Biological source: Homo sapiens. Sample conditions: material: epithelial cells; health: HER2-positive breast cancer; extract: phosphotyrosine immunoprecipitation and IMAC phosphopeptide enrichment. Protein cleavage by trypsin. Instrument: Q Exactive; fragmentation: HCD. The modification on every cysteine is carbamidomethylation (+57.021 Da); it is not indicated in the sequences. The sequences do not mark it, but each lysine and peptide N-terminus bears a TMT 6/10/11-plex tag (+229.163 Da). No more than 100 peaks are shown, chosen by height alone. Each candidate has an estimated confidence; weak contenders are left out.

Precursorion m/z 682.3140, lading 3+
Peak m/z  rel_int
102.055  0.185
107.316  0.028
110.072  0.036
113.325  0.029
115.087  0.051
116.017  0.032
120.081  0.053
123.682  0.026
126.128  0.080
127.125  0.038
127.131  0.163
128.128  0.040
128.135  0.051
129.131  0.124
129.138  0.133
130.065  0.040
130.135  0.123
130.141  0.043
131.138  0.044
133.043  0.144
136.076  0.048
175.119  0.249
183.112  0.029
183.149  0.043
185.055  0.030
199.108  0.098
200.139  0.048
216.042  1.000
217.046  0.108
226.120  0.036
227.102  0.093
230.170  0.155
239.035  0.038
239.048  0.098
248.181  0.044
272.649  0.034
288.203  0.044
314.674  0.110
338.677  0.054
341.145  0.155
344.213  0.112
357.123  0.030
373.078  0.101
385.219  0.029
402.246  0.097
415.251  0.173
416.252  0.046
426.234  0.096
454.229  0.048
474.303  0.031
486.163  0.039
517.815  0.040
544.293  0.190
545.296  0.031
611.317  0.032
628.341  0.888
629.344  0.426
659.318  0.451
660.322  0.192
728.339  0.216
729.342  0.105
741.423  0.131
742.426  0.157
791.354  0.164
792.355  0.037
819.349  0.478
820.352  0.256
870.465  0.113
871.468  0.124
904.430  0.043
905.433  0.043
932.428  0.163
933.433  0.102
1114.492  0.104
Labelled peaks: 216.042 [imm(Y(ph))]; 628.341 [y5]; 819.349 [b5]; 659.318 [b4]; 629.344 [y5 isotope]; 820.352 [b5 isotope]; 175.119 [y1]; 660.322 [b4 isotope]; 544.293 [b3]; 102.055 [imm(E)]; 415.251 [b2]; 791.354 [a5]; 932.428 [b6]; 127.131 [reporter]; 230.170 [cleaved tag]; 341.145 [internal PEN]; 133.043 [imm(C(cam))]; 129.138 [reporter]; 741.423 [y6]; 129.131 [reporter]; 871.468 [y7 isotope]; 130.135 [reporter]; 870.465 [y7]; 344.213 [b1]; 314.674 [y5 2+]; 217.046 [imm(Y(ph)) isotope]; 933.433 [b6 isotope]; 373.078 [internal Y[Phospho]E]; 199.108 [internal PE-CO]; 402.246 [y3]; 227.102 [internal PE]; 126.128 [reporter]; 128.135 [reporter]; 136.076 [imm(Y)]; 454.229 [internal LPEN]; 416.252 [b2 isotope]; 131.138 [reporter]; 288.203 [y2]; 130.141 [reporter]; 128.128 [reporter]; 486.163 [internal LY[Phospho]E]; 127.125 [reporter]; 792.355 [a5 isotope]; 611.317 [y5-NH3]; 545.296 [b3 isotope]; 357.123 [internal LY[Phospho]]; 385.219 [y3-NH3]
Top hit: NAEDCLY[Phospho]ELPENIR - 0.99
PTMs: phosphorylation on Y7
Formula: C81[13C]4H135N21[15N]O32PS
Monoisotopic mass: 2043.9176 Da
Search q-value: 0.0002
Residues the ladder does not order: P10-E11